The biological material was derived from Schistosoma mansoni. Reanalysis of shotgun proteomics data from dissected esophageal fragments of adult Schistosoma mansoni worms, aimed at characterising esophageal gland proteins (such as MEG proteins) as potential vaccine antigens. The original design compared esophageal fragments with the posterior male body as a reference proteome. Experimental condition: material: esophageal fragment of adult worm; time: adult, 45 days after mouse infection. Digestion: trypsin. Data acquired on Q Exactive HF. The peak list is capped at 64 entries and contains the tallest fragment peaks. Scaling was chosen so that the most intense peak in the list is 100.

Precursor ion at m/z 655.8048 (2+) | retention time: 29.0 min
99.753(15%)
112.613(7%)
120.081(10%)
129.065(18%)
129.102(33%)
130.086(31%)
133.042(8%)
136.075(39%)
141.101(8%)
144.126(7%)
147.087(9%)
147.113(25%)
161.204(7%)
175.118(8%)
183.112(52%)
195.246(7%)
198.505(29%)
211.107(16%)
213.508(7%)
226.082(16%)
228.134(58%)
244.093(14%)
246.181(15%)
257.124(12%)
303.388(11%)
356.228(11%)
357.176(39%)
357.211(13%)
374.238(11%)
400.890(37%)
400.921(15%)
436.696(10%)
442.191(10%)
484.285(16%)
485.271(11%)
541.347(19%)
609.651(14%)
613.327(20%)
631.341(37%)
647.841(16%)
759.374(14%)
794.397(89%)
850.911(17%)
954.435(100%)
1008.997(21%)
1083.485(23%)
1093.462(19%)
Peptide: LNEC(cam)YEQQVK
P(correct): 99%
Other candidates: n/a
Modified residues: carbamidomethylation on C4
Molecular formula: C55H87N15O20S
Theoretical neutral mass: 1309.5973 Da
Error: -1.7 ppm
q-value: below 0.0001
Protein match: Saposin containing protein (G4LVS4)
Residues: 619-628
Species: Schistosoma mansoni
Measured neutral mass: 1309.595 Da
Order taken from the database: L1-N2, E6-Q7
Peak annotations: 147.113 [y1], 246.181 [y2], 374.238 [y3], 631.341 [y5], 794.397 [y6], 954.435 [y7], 1083.485 [y8], 228.134 [b2], 357.176 [b3], 129.102 [y1-18], 130.086 [y1-17], 356.228 [y3-18], 357.211 [y3-17], 484.285 [y4-18], 485.271 [y4-17], 613.327 [y5-18], 211.107 [b2-17], 226.082 [internal NE-18], 244.093 [internal NE], 257.124 [internal QQ], 133.042 [Imm-C(cam)], 136.075 [Imm-Y]